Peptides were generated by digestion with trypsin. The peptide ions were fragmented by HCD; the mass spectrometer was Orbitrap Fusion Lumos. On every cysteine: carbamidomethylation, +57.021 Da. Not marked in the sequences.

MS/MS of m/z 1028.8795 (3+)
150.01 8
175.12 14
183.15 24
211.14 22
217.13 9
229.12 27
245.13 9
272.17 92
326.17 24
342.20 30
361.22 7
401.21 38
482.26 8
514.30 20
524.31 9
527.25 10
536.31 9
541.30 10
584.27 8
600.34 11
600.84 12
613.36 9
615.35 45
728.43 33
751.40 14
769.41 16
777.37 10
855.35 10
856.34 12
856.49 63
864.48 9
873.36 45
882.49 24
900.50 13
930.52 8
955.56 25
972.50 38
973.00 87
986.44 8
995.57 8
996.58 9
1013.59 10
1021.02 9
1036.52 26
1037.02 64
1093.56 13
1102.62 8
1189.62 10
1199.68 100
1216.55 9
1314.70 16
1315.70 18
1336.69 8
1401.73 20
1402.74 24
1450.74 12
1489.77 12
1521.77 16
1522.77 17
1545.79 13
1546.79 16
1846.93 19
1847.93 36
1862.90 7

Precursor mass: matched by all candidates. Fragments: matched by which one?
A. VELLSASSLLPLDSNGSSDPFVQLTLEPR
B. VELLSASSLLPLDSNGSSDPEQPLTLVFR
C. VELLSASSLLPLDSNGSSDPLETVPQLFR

Option A. How many b and y ions match? 20 for A, 13 for B and 13 for C.

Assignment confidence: 0.99
Peak identities: 175.12 = y(1), 272.17 = y(2), 401.21 = y(3), 514.30 = y(4), 615.35 = y(5), 728.43 = y(6), 856.49 = y(7), 955.56 = y(8), 1102.62 = y(9), 1199.68 = y(10), 600.34 = y(10)(2+), 1314.70 = y(11), 1401.73 = y(12), 1545.79 = y(14), 1036.52 = y(19)(2+), 229.12 = b(2), 342.20 = b(3), 613.36 = b(6), 900.50 = b(9), 1013.59 = b(10), 524.31 = b(5)-H2O, 769.41 = b(8)-H2O, 882.49 = b(9)-H2O, 995.57 = b(10)-H2O, 183.15 = int. LP-CO, 211.14 = int. LP, 217.13 = int. PF-CO, 245.13 = int. PF, 326.17 = int. PLD, 527.25 = int. PLDSN, 584.27 = int. PLDSNG, 600.84 = y(10)(2+) iso1, 996.58 = b(10)-H2O iso1, 1037.02 = y(19)(2+) iso1, 1315.70 = y(11) iso1, 1402.74 = y(12) iso1, 1546.79 = y(14) iso1